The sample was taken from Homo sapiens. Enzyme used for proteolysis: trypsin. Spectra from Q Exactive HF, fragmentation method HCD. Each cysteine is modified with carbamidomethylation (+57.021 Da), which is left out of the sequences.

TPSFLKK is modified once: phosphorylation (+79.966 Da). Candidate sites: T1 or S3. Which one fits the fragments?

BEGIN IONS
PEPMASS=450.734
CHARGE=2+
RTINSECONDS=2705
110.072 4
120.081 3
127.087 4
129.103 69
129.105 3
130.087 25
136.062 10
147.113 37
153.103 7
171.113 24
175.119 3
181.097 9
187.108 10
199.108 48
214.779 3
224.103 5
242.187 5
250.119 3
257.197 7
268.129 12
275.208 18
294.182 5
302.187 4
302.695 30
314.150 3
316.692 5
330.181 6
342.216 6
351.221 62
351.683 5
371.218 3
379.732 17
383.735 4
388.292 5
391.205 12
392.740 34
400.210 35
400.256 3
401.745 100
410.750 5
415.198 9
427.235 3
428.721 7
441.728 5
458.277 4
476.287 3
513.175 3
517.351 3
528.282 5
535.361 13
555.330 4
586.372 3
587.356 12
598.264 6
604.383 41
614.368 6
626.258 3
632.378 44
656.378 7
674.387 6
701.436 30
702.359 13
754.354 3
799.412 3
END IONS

The location is S3: TPS[+79.9663]FLKK. Agreement with b2 at 199.108, y6++ at 400.210 and y5 at 702.359 is found for S3 but not for T1.

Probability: 0.99
Explained peaks:
- 120.081: Imm-F
- 129.103: y1-H2O
- 130.087: y1-NH3
- 147.113: y1
- 171.113: a2
- 181.097: b2-H2O
- 199.108: b2
- 242.187: int. LK
- 257.197: y2-H2O
- 268.129: b3-H3PO4
- 275.208: y2
- 302.695: y5-H3PO4++
- 351.221: y6-H3PO4++
- 351.683: y5++
- 388.292: y3
- 391.205: y6-H2O++
- 400.210: y6++
- 401.745: p-H3PO4++
- 415.198: b4-H3PO4
- 441.728: p-H2O++
- 513.175: b4
- 517.351: y4-H2O
- 528.282: b5-H3PO4
- 535.361: y4
- 598.264: a5
- 604.383: y5-H3PO4
- 626.258: b5
- 656.378: b6-H3PO4
- 701.436: y6-H3PO4
- 702.359: y5
- 754.354: b6
- 799.412: y6